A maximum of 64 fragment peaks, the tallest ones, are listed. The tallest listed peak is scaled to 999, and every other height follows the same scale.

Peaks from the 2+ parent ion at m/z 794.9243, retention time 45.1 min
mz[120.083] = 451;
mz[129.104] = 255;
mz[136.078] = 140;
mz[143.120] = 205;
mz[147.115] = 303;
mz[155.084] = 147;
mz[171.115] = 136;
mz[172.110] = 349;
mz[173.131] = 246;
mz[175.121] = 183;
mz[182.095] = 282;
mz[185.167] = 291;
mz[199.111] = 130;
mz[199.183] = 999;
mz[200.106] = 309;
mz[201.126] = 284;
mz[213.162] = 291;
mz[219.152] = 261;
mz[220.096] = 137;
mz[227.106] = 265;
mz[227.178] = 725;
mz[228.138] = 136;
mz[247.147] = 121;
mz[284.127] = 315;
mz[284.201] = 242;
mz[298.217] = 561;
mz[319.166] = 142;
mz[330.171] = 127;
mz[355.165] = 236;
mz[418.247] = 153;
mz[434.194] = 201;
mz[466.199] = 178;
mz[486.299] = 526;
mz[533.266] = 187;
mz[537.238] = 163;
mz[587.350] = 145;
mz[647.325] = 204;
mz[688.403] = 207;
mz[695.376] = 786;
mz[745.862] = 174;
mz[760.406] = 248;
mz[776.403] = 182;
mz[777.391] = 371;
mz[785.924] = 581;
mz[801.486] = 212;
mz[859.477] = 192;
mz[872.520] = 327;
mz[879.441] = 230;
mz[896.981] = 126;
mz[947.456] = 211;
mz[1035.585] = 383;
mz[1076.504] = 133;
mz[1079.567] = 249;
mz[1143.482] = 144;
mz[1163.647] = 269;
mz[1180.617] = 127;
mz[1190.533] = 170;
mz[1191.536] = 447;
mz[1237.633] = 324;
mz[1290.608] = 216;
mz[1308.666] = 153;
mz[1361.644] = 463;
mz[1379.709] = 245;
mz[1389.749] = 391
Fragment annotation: 129.104 y1-H2O, 136.078 imm(Y), 147.115 y1, 172.110 a2, 182.095 b2-H2O, 200.106 b2, 284.127 internal PEG, 355.165 internal APEG, 466.199 b5-NH3, 486.299 y4, 537.238 b6-NH3, 587.350 y5, 688.403 y6, 695.376 y13++, 785.924 prec-H2O++, 801.486 y7, 872.520 y8, 1035.585 y9, 1163.647 y11, 1389.749 y13
Best candidate: QAPEGAYALTTPIEK
Posterior probability: 99%
Calculated monoisotopic mass: 1587.8144 Da
Matched intensity: 36%
Neutral mass: 1587.834 Da
Peptide ends: one end was not made by the enzyme

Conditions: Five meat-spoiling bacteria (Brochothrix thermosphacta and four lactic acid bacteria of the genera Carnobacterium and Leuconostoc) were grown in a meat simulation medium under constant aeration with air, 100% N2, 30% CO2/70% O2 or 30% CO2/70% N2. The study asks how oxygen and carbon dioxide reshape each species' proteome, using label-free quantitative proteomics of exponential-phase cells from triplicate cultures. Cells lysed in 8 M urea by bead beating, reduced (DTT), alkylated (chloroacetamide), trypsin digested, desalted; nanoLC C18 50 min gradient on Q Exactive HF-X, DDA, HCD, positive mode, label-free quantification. Recorded for this sample: material: bacterial cells; medium: meat simulation medium; time: exponential growth phase. For digestion, trypsin was used. MS2 spectra: HCD, acquired on Q Exactive HF-X.